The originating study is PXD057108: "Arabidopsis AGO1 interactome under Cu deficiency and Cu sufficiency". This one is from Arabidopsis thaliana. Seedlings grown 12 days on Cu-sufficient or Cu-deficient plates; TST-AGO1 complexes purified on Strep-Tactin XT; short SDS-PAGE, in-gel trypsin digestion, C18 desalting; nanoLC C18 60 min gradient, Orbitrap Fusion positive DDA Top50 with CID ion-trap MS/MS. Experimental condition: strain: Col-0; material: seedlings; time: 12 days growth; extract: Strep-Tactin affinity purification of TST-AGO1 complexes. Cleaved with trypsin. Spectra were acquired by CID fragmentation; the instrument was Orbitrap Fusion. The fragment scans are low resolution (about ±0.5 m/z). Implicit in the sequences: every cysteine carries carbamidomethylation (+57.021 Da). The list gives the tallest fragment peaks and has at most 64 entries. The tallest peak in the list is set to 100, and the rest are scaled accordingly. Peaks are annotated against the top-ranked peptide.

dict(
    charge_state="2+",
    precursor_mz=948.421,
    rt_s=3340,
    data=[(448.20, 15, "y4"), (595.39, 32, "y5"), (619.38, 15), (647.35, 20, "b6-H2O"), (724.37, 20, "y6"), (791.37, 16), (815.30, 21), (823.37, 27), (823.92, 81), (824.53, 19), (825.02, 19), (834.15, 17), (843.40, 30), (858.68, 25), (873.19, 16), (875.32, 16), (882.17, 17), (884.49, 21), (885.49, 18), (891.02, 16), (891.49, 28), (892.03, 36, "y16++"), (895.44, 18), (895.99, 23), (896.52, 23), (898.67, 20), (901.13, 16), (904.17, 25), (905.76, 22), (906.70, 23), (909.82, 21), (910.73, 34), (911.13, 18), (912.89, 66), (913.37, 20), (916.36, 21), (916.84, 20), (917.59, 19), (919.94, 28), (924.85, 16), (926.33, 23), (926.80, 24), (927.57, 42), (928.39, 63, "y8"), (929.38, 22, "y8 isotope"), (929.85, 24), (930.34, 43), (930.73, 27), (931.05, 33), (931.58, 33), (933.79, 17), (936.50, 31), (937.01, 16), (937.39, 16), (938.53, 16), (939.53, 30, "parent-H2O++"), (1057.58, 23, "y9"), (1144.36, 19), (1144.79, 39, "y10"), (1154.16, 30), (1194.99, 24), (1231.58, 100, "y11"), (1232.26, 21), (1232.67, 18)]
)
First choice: LYDSSVSSEGFEFDASR
Confidence in the match: 99%
Elemental formula: C82H118N20O32; Intensity explained: 24%; Cleavages seen: 8 of 16; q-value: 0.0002; Measured neutral mass: 1894.827 Da; Residues the ladder does not order: Y2-V6, G10-F11, D14-R17